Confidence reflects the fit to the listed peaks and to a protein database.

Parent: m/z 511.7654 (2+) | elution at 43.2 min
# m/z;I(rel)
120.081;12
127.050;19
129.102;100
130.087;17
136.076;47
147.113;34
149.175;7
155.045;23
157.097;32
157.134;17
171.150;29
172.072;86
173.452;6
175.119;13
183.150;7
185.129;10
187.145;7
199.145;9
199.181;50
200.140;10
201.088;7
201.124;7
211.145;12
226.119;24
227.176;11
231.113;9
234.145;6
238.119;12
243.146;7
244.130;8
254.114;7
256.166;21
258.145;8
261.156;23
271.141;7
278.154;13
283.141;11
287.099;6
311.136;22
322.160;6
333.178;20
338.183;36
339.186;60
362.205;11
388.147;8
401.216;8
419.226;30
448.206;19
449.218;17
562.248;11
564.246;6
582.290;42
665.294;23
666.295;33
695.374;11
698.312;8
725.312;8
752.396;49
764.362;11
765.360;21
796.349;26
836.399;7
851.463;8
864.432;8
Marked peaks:
mz,ion
129.102,y1-18
130.087,y1-17
136.076,immonium Y
147.113,y1
155.045,b2-17
157.097,int(VG)
172.072,b2
243.146,a3
244.130,y2-17
254.114,b3-17
261.156,y2
271.141,b3
311.136,b4-17
339.186,y6-18^2
362.205,y3
401.216,y4-18
419.226,y4
582.290,y5
695.374,y6
752.396,y7
851.463,y8
Call: GNVGLYGTNK (prob. 0.99)
Calculated monoisotopic mass: 1021.5193 Da | Mass error: -2.9 ppm | Share of listed intensity explained: 51% | Bond coverage: 8 of 9 | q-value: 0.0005 | Protein: Autotransporter beta-domain protein (HMPREF0397_0488, D5RBA3) | Residues whose order the peaks leave open: G1-N2

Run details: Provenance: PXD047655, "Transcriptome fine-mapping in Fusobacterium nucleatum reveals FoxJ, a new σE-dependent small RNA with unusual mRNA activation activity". The sample was obtained from Fusobacterium nucleatum subsp. nucleatum ATCC 23726. Recorded for this sample: strain: ATCC 23726; material: cells; genome: NZ_CP028109.1. The proteins had been digested by trypsin. Instrument and fragmentation method: Orbitrap Fusion, HCD.